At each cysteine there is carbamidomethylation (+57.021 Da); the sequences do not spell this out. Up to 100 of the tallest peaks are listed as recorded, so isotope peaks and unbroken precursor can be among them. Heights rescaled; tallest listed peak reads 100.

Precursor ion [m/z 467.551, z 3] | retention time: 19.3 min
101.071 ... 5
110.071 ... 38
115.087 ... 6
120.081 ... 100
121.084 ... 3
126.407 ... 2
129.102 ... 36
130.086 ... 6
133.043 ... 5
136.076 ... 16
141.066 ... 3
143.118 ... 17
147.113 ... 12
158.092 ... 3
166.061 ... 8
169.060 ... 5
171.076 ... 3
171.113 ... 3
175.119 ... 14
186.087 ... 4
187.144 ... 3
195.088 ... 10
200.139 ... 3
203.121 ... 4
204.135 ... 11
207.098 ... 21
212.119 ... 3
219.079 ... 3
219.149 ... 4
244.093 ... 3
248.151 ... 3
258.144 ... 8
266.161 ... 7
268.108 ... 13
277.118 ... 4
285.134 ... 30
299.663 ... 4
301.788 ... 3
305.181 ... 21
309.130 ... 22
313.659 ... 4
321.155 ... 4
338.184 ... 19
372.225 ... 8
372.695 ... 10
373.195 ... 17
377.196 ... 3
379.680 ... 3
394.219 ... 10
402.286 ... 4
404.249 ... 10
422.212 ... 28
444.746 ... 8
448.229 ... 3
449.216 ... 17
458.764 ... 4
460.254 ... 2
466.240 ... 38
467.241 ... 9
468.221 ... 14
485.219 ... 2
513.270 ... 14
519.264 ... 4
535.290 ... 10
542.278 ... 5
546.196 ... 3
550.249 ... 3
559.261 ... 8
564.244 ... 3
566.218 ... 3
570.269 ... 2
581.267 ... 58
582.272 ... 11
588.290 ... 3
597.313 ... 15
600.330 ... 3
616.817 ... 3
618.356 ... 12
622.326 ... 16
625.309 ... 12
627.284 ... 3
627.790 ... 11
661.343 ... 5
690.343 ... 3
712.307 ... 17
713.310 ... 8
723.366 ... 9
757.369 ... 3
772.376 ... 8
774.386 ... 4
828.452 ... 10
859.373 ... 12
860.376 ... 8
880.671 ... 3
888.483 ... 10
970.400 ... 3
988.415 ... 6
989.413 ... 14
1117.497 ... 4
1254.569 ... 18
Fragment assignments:
175.119	y(1)
338.184	y(2)
581.267	y(4)
712.307	y(5)
859.373	y(6)
988.415	y(7)
627.284	y(9) 2+
285.134	b(2)
542.278	b(4)
158.092	y(1)-NH3
321.155	y(2)-NH3
448.229	y(3)-H2O
449.216	y(3)-NH3
564.244	y(4)-NH3
970.400	y(7)-H2O
550.249	y(8)-NH3 2+
101.071	imm Q
110.071	imm H
120.081	imm F
136.076	imm Y
121.084	imm F iso1
582.272	y(4) iso1
713.310	y(5) iso1
860.376	y(6) iso1
Match: FHKEFMDQYR
Confidence: 0.99
Alternatives: none close
Modifications: none | Molecular formula: C64H89N17O17S | Theoretical neutral mass: 1399.6343 Da | Bonds covered: 8 of 9 | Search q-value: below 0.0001 | Source protein: Glutamate pyruvate transaminase (SMACR_06144, A0A8S8ZJI5) | Protein positions: 477-486
Likely co-fragmented peptide: GHNIPCTSMVTGK [z=3] - y(1) 147.113, b(2) 195.088, y(2) 204.135, y(3) 305.181, b(3) 309.130, y(4) 404.249, b(4) 422.212, b(5) 519.264, y(5) 535.290, y(6) 622.326, y(7) 723.366

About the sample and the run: The analysed material came from Sordaria macrospora. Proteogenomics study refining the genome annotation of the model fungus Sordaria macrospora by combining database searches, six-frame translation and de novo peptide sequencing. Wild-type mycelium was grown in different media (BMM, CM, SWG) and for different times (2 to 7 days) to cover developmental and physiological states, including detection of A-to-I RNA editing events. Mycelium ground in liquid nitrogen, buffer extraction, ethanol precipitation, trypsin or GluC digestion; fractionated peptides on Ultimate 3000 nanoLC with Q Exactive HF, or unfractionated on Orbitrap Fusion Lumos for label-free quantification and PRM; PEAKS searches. Sample details: strain: R19027 (wild type); genotype: wild type; genome: PRJNA391581; material: mycelium; time: 7 days; medium: BMM liquid medium; method: trypsin digestion, pH 8. The digest was prepared with trypsin.